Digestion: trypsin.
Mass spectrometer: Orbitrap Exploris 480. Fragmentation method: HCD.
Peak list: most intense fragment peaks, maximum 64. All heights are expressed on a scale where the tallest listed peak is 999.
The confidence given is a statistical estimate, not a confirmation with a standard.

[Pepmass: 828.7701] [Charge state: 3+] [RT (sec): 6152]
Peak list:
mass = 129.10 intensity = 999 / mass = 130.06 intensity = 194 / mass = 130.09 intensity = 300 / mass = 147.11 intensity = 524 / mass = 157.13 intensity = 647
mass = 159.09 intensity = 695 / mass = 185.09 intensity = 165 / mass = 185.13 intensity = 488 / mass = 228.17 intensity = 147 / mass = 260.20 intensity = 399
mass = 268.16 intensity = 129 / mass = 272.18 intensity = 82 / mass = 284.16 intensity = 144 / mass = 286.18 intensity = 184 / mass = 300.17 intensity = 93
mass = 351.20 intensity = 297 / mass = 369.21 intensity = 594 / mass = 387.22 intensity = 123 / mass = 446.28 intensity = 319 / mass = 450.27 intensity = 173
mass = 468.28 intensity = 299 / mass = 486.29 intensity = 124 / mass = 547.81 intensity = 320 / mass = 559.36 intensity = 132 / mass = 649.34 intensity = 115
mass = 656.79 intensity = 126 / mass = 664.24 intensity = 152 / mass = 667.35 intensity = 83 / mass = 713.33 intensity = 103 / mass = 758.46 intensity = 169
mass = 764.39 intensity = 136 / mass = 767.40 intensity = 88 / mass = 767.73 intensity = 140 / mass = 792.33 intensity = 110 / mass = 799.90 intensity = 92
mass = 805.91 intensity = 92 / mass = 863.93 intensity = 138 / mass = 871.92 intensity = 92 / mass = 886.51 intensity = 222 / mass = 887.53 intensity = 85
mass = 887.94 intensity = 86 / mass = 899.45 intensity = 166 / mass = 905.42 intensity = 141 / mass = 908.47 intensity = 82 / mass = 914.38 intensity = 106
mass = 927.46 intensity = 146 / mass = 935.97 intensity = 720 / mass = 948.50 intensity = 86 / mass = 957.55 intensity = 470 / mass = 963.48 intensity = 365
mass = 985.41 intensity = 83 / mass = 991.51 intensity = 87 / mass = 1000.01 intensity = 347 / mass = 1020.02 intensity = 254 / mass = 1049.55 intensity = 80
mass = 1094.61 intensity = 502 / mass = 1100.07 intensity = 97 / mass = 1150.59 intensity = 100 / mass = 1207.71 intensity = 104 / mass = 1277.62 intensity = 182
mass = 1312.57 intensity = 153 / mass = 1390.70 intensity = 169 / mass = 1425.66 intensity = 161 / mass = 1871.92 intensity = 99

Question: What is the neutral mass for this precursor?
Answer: 2483.288 Da, found by subtracting 1.00728 from the m/z and multiplying the difference by 3.

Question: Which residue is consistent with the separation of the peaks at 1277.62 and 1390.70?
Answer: The difference is 113.08, which corresponds to leucine or isoleucine (L/I), residue mass 113.08.

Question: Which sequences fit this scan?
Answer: {"ALTTVKPYC[Carbamidomethyl]NEIHAQAQLWLK": "almost certain"}

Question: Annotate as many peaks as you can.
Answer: 147.11: y1, 260.20: y2, 446.28: y3, 559.36: y4, 758.46: y6, 886.51: y7, 957.55: y8, 1094.61: y9, 547.81: y9²⁺, 805.91: y13²⁺, 935.97: y15²⁺, 1000.01: y16²⁺, 1049.55: y17²⁺, 1100.07: y18²⁺, 1150.59: y19²⁺, 767.40: y19³⁺, 185.13: b2, 286.18: b3, 387.22: b4, 486.29: b5, 1277.62: b11, 1390.70: b12, 764.39: b13²⁺, 799.90: b14²⁺, 863.93: b15²⁺, 899.45: b16²⁺, 963.48: b17²⁺, 1020.02: b18²⁺, 129.10: y1-H2O, 130.09: y1-NH3, 927.46: y15-NH3²⁺, 991.51: y16-NH3²⁺, 268.16: b3-H2O, 369.21: b4-H2O, 468.28: b5-H2O, 157.13: a2, 228.17: int. VK, 272.18: int. LW-CO, 300.17: int. LW, 664.24: int. PYC[Carbamidomethyl]NE, 159.09: imm W, 767.73: y19³⁺+i